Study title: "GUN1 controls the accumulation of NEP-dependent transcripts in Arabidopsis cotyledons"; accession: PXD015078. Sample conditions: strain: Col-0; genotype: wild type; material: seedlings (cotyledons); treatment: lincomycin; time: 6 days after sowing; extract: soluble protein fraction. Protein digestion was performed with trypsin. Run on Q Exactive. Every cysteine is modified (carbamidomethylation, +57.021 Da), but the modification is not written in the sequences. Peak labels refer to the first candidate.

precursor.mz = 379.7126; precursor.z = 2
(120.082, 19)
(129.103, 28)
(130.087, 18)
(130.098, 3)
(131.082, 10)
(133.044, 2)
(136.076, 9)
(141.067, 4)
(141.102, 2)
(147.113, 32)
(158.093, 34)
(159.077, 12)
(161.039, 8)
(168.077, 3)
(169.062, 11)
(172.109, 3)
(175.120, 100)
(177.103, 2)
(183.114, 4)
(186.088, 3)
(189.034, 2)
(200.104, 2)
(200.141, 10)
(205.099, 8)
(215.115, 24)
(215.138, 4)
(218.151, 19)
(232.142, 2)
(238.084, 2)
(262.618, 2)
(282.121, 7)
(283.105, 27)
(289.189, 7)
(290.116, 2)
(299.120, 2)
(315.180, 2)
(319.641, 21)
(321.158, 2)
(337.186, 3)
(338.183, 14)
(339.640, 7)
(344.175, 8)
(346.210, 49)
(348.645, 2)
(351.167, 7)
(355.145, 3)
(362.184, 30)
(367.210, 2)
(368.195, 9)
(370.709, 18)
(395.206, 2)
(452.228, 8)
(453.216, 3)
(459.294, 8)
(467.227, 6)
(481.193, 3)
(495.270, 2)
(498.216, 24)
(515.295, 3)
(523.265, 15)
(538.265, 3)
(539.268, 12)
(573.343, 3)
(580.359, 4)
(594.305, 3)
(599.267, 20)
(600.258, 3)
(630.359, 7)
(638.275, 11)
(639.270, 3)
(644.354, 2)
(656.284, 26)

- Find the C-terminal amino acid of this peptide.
  Lysine, i.e. K.

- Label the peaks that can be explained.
  y1 (147.113); y2 (218.151); y3 (289.189); y4 (346.210); y5 (459.294); y6 (573.343); y7 (630.359); b2 (186.088); y1-H2O (129.103); y1-NH3 (130.087); y2-H2O (200.141); b2-H2O (168.077); b2-NH3 (169.062); b3-H2O (282.121); b3-NH3 (283.105); b4-H2O (395.206); b5-H2O (452.228); b5-NH3 (453.216); b6-H2O (523.265); b7-H2O (594.305); a2 (158.093); precursor-H2O++ (370.709); int(GAA) (200.104)

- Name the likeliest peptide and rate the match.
  QGNIGAAK
Confidence: 99%
Other candidates: none in contention

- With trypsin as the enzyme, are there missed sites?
  Zero missed sites.

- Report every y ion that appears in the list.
  y1, y2, y3, y4, y5, y6 and y7.

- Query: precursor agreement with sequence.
  +3.2 ppm, based on a calculated m/z of 379.7114.